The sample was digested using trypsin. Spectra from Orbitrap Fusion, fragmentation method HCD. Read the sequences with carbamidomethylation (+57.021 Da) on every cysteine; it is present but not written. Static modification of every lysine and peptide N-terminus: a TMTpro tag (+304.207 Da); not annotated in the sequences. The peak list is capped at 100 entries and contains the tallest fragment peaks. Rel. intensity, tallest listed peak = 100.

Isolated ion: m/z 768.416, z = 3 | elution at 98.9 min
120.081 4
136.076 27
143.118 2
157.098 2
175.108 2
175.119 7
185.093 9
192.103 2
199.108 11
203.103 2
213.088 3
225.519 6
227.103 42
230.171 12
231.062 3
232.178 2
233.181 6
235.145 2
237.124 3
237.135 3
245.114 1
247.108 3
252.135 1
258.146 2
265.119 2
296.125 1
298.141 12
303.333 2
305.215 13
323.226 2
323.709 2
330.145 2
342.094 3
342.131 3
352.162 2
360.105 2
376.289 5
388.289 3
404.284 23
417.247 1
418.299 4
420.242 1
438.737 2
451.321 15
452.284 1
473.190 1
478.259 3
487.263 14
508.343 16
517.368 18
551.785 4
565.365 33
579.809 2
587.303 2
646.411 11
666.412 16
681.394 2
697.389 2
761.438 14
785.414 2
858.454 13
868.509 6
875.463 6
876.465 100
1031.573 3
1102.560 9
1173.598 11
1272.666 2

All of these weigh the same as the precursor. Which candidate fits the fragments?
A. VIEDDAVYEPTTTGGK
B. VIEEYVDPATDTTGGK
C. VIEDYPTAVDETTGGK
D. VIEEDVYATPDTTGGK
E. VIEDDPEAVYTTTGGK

E
Matching b and y ions: 10 for A, 7 for B, 8 for C, 7 for D and 14 for E.

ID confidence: confident
Identified fragments: 136.076 -> immonium Y, 175.108 -> internal TT-CO, 185.093 -> internal DP-CO, 199.108 -> internal PE-CO, 203.103 -> internal TT, 213.088 -> internal DP, 227.103 -> internal PE, 231.062 -> internal DD, 237.124 -> internal YT-CO, 247.108 -> internal YT-H2O, 265.119 -> internal YT, 298.141 -> internal PEA, 305.215 -> cleaved tag, 342.094 -> internal EDD-H2O, 342.131 -> internal DPE, 360.105 -> internal EDD, 376.289 -> a1, 404.284 -> b1, 451.321 -> y1, 473.190 -> internal IEDD, 508.343 -> y2, 517.368 -> b2, 565.365 -> y3, 646.411 -> b3, 666.412 -> y4, 761.438 -> b4, 858.454 -> b5-H2O, 868.509 -> y6, 876.465 -> b5, 1031.573 -> y7, 1102.560 -> b7, 1173.598 -> b8, 1272.666 -> b9